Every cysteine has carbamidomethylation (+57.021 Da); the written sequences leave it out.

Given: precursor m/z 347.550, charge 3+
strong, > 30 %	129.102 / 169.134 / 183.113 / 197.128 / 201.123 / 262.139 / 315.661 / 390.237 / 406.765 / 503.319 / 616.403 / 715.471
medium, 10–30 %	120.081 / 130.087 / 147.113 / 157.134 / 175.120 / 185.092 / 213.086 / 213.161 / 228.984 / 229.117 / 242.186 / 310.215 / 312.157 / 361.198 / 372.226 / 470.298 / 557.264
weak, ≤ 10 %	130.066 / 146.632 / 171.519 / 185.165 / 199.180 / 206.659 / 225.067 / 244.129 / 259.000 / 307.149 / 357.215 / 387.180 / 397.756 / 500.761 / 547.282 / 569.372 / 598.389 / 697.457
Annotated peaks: y1 (147.11), y2 (262.14), y3 (390.24), y4 (503.32), y5 (616.40), y6 (715.47), y7++ (406.77), b2 (229.12), y1-H2O (129.10), y1-NH3 (130.09), y2-H2O (244.13), y3-H2O (372.23), y5-H2O (598.39), y6-H2O (697.46), y7-H2O++ (397.76), a2 (201.12), internal PV-CO (169.13), internal DP-CO (185.09), internal VL-CO (185.17), internal PV (197.13), internal DP (213.09), internal VL (213.16), internal LK (242.19), internal PVL (310.22), internal DPV (312.16), internal LKD (357.22), internal LLKD (470.30)
Putative IDs: {"LDPVLLKDK": 0.99}
Modified residues: none
Elemental formula: C48H85N11O14
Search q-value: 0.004
Observed mass: 1039.628 Da

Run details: Conditions of this sample: organism: Metallosphaera javensis; material: whole cells; treatment: none (host monoculture). The peptides come from proteins digested with trypsin. Data were collected with HCD fragmentation on Orbitrap Exploris 480.